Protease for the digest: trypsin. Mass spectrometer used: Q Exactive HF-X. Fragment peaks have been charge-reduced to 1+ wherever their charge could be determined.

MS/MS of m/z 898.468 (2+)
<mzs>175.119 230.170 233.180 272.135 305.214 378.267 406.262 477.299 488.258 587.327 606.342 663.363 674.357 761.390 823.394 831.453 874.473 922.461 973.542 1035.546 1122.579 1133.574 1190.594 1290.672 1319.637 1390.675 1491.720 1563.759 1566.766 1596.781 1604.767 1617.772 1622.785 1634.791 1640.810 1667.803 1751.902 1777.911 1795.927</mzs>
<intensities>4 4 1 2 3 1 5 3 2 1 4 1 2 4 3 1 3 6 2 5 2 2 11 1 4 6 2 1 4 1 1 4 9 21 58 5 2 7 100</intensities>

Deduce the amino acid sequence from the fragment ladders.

The precursor appears at m/z 898.468 with charge 2+; its neutral mass is 1794.921 Da.

Here is the y series, read from the C-terminus and starting from water plus a proton (19.018):
y1 175.119: +156.101 = R
y? 488.258: +313.139 = a gap, not read here
y? 587.327: +99.069 = V
y? 674.357: +87.030 = S
y? 761.390: +87.033 = S
y? 874.473: +113.083 = L/I
y? 973.542: +99.069 = V
y? 1133.574: +160.032 = C(+57.02)
y? 1190.594: +57.020 = G
y? 1319.637: +129.043 = E
y? 1390.675: +71.038 = A
Final y -> MH+: 405.25 = T with the terminal +304.21

Reading from the N-terminal end, the b series starts at a proton (1.007):
b1 406.262: +405.255 = T with the terminal +304.21
b2 477.299: +71.037 = A
b3 606.342: +129.043 = E
b4 663.363: +57.021 = G
b5 823.394: +160.031 = C(+57.02)
b6 922.461: +99.067 = V
b7 1035.546: +113.085 = L/I
b8 1122.579: +87.033 = S

From these steps alone: (+304.21)-TAEGC(+57.02)VLSSV<313.139>R. Leu and Ile weigh the same, so both are written L.

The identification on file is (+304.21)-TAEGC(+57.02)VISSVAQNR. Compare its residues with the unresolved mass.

- AQN: calculated 313.139, observed 313.139
Peptide mass: 1794.922 Da (calculated).

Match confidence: very strong, 99%
Ion assignments:
- 175.12: y1 +R
- 488.26: y4 +AQN
- 587.33: y5 +V
- 674.36: y6 +S
- 761.39: y7 +S
- 874.47: y8 +I
- 973.54: y9 +V
- 1133.57: y10 +C(+57.02)
- 1190.59: y11 +G
- 1319.64: y12 +E
- 1390.68: y13 +A
- 406.26: b1 +(+304.21)-T
- 477.30: b2 +A
- 606.34: b3 +E
- 663.36: b4 +G
- 823.39: b5 +C(+57.02)
- 922.46: b6 +V
- 1035.55: b7 +I
- 1122.58: b8 +S
- 272.14: y2-NH3
- 1290.67: b10-H2O
- 378.27: a1
- 1795.93: precursor
- 305.21: tag ion